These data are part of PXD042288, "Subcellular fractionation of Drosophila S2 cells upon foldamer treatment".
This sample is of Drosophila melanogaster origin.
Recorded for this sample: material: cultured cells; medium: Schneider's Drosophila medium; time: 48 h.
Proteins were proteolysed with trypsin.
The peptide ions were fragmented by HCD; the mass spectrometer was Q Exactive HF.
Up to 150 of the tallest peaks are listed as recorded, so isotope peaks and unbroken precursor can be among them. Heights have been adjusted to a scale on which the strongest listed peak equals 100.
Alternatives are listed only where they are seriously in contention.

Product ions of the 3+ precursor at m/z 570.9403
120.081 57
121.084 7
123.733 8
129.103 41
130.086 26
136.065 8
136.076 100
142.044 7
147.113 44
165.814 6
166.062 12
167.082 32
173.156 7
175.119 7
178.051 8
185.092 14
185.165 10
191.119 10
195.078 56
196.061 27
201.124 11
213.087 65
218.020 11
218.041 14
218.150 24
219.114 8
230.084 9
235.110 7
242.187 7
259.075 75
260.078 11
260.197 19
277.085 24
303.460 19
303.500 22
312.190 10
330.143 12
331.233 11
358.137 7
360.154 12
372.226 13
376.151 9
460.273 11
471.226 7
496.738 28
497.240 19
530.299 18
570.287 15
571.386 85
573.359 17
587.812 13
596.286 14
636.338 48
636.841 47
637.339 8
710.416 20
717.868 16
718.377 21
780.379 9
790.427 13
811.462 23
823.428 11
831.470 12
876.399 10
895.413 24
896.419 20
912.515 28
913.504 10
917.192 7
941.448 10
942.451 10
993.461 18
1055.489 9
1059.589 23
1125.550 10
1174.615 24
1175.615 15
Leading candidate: EM[+15.9949]YPDFTTHLELAK (0.99)
Precursor mass error: +1.2 ppm; Share of listed intensity explained: 53%; Backbone bonds with an ion: 12 of 13; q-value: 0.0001; Protein's organism: Drosophila melanogaster
Ion assignments:
120.081 → Imm-F
121.084 → Imm-F 13C
129.103 → y1-18
130.086 → y1-17
136.076 → Imm-Y
147.113 → y1
201.124 → y2-17
213.087 → b2-64
218.150 → y2
259.075 → b2-18
260.078 → b2-18 13C
277.085 → b2
331.233 → y3
360.154 → PDF internal
376.151 → b3-64
460.273 → y4
530.299 → y9^2
573.359 → y5
587.812 → y10^2
636.338 → y11^2
636.841 → y11^2 13C
637.339 → y11^2 13C2
710.416 → y6
717.868 → y12^2
811.462 → y7
912.515 → y8
1059.589 → y9
1174.615 → y10
1175.615 → y10 13C